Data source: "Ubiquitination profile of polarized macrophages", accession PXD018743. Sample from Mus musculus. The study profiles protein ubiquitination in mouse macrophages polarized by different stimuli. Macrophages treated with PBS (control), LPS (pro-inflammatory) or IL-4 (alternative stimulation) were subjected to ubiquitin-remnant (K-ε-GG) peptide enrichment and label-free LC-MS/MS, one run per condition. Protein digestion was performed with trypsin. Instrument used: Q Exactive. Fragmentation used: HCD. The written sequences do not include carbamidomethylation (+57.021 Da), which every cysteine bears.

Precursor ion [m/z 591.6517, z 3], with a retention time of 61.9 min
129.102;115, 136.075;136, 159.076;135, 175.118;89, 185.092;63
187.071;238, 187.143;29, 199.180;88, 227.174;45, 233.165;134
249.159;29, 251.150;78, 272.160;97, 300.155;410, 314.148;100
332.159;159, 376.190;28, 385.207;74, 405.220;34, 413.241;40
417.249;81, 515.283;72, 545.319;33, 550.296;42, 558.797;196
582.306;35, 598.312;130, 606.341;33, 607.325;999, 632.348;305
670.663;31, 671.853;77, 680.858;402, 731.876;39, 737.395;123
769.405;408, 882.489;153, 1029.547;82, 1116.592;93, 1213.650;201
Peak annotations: 159.076 [a2] | 175.118 [y1] | 185.092 [int PS] | 187.071 [b2] | 199.180 [int IL-CO] | 227.174 [int IL] | 251.150 [int IH] | 272.160 [a3] | 300.155 [b3] | 314.148 [int FPS-H2O] | 332.159 [int FPS] | 385.207 [y5^2+] | 413.241 [b4] | 515.283 [y7^2+] | 545.319 [y3] | 558.797 [y8^2+] | 582.306 [int PSFIH] | 598.312 [y9-H2O^2+] | 607.325 [y9^2+] | 632.348 [y4] | 671.853 [y10-H2O^2+] | 680.858 [y10^2+] | 737.395 [y11^2+] | 769.405 [y5] | 882.489 [y6] | 1029.547 [y7] | 1116.592 [y8] | 1213.650 [y9]
Interpretation: DAILFPSFIHSQK(+114.04)R (prob. 50%); else DALLFPSFIHSQK(+114.04)R (prob. 50%)